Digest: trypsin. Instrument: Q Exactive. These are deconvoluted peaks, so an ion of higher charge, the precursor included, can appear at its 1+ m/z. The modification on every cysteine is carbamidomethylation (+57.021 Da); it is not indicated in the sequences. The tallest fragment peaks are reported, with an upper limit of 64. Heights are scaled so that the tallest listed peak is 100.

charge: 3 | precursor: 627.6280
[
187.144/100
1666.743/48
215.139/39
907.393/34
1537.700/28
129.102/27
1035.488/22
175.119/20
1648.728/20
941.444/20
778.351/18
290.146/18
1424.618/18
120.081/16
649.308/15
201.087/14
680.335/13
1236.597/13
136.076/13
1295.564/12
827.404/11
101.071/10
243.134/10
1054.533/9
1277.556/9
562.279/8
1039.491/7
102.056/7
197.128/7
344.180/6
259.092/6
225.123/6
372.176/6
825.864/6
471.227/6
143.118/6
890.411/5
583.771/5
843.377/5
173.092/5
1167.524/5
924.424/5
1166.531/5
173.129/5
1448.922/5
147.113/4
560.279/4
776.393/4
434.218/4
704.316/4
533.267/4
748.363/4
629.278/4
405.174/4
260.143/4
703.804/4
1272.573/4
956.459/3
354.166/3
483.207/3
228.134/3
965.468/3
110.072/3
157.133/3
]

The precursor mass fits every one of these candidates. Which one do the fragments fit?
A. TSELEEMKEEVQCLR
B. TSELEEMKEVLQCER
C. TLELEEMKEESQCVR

C - TLELEEMKEESQCVR. Match counts for b and y ions: 2 for A, 2 for B and 16 for C.

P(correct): 99%
Fragment ions: 187.144: a2, 1666.743: y13, 215.139: b2, 907.393: y7, 1537.700: y12, 1035.488: y8, 175.119: y1, 1648.728: y13-H2O, 778.351: y6, 1424.618: y11, 649.308: y5, 1295.564: y10, 101.071: immonium Q, 243.134: int(LE), 1277.556: y10-H2O, 562.279: y4, 102.056: immonium E, 197.128: b2-H2O, 344.180: b3, 259.092: int(EE), 225.123: int(LE-H2O), 372.176: int(ELE), 890.411: y14^2, 583.771: y9^2, 1166.531: y9, 434.218: y3, 260.143: int(MK), 703.804: y11-H2O^2, 354.166: int(ELE-H2O)